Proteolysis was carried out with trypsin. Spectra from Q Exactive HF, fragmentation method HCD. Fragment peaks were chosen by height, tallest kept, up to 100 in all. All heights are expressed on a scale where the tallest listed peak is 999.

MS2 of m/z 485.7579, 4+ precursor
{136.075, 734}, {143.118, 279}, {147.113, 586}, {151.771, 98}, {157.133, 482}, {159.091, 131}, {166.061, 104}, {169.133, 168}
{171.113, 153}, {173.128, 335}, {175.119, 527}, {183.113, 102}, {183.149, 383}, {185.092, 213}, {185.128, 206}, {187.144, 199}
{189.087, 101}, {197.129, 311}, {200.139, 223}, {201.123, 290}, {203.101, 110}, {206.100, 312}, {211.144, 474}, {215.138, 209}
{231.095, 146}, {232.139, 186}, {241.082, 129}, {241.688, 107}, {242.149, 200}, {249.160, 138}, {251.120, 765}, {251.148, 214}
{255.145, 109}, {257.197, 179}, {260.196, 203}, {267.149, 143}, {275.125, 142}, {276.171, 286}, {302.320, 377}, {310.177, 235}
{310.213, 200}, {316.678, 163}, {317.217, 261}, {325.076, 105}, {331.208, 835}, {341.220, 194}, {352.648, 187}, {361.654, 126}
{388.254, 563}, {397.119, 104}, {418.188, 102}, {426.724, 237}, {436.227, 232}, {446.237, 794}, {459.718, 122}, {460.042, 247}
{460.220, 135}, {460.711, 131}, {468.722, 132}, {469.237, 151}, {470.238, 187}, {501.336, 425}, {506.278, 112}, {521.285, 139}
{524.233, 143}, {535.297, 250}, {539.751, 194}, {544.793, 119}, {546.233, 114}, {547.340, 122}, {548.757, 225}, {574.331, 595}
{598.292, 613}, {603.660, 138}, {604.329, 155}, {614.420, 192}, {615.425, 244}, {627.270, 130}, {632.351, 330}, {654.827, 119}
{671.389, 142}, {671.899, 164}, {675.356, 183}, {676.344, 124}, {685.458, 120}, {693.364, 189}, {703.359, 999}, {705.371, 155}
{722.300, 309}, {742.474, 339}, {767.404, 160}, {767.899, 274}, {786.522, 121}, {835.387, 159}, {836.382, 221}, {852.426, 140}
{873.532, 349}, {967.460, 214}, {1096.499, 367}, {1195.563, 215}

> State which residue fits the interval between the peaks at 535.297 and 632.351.
For a gap of 97.054, the match is proline (P), with residue mass 97.053.

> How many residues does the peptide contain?
Length: 16 residues.

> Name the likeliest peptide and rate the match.
MFKKPLVEDFMKDVGR
Confidence: 99%

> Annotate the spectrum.
y1 175.119
y2 232.139
a2 251.120
int PLV 310.213
b5²⁺ 316.678
y3 331.208
y7²⁺ 426.724
y4 446.237
y12³⁺ 469.237
b4 535.297
y9-H2O²⁺ 539.751
b9²⁺ 544.793
y9²⁺ 548.757
y5 574.331
y10²⁺ 598.292
y15³⁺ 603.660
b5 632.351
y11²⁺ 654.827
y12²⁺ 703.359
y6 705.371
y13²⁺ 767.404
y13²⁺ isotope 767.899
y7 852.426
y8 967.460
y9 1096.499
y10 1195.563
Probable co-eluting peptide: HHMASTGLTEEGALLAGIK, charge 4, m/z 484.75; its peaks: y1 147.113, y2 260.196, b2 275.125, y3 317.217, y4 388.254, y5 501.336, y6 614.420, y7 685.458, b7 722.300, y8 742.474, b8 835.387